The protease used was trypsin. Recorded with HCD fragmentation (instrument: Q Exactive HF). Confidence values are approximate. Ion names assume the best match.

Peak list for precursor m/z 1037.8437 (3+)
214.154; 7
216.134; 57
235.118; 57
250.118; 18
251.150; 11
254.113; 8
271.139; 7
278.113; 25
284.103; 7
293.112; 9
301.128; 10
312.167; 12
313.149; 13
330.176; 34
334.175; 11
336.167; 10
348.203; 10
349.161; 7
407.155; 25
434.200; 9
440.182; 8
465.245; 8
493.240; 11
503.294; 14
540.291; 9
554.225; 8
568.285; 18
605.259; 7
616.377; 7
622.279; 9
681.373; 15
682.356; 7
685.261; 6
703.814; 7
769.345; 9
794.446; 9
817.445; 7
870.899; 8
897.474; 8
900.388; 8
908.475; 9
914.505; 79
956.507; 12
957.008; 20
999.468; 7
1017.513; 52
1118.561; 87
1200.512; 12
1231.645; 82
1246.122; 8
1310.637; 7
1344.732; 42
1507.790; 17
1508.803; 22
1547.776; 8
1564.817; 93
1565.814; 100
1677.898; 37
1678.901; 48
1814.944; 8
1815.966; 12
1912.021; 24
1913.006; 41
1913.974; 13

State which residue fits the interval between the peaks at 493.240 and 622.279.
The gap is 129.039, which matches glutamate (E), residue mass 129.043.

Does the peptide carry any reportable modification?
No, none.

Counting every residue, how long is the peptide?
It has 27 residues.

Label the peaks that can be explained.
503.294 y5, 616.377 y6 +L, 817.445 y8 +SN, 914.505 y9 +P, 1017.513 y10 +C, 1118.561 y11 +T, 1231.645 y12 +L, 1344.732 y13 +I, 1507.790 y14 +Y, 1564.817 y15 +G, 1677.898 y16 +L, 1814.944 y17 +H, 1912.021 y18 +P, 956.507 y18²⁺, 216.134 b2 +SK, 330.176 b3 +N, 493.240 b4 +Y, 622.279 b5 +E, 769.345 b6 +F, 900.388 b7 +M, 1200.512 b9 +WN, 897.474 y9-NH3, 1547.776 y15-NH3, 312.167 b3-H2O, 313.149 b3-NH3, 605.259 b5-NH3, 465.245 a4, 235.118 int(PH), 250.118 int(NY-CO), 251.150 int(HL), 278.113 int(NY), 293.112 int(YE), 301.128 int(WN), 334.175 int(LGY), 348.203 int(PHL), 349.161 int(NPH), 407.155 int(NYE), 440.182 int(YEF), 554.225 int(NYEF), 568.285 int(PHLGY), 681.373 int(PHLGYI), 957.008 y18²⁺ 13C, 1508.803 y14 13C, 1565.814 y15 13C, 1678.901 y16 13C

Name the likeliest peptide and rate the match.
SKNYEFMWNPHLGYILTCPSNLGTGLR
Match confidence: 0.99